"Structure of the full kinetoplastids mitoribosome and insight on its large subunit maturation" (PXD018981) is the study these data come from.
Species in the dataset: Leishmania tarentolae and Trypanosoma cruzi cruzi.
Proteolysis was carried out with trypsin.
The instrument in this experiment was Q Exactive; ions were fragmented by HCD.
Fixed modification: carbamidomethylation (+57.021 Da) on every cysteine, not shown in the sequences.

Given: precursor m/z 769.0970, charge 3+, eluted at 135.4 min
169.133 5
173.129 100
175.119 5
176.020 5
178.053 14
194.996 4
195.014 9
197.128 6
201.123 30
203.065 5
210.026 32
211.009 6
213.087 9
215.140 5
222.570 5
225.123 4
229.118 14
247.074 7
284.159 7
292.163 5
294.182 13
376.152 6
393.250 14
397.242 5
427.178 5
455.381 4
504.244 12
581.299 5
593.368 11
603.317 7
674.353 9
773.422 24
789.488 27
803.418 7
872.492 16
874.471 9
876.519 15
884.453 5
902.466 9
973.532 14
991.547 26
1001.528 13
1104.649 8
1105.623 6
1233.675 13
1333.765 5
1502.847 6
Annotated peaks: 173.13 a_2; 197.13 y_3^2; 201.12 b_2; 203.07 internal DS; 213.09 internal PD; 229.12 internal VE; 284.16 internal SPV; 294.18 y_2; 376.15 internal PDY; 393.25 y_3; 397.24 internal PVSI; 504.24 internal PDYK; 593.37 y_5; 603.32 internal PDYKV; 674.35 internal PDYKVA; 789.49 y_7; 874.47 b_8; 876.52 y_8; 973.53 b_9; 991.55 y_9; 1233.68 y_11; 1502.85 y_14
Plausible peptides: {"SLPDYKVAVVELDSPVSIVFK": "99%"}
Modifications: none
Calculated monoisotopic mass: 2304.2617 Da
Intensity explained: 63%
Bond coverage: 11 of 20
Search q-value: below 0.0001
Protein match: Large ribosomal subunit protein uL23m (LtaPh_2509400, A0A640KI00)
Stretches of unproven order: S1-L2, P3-V7, E11-L12, P15-V16, S17-I18, F20-K21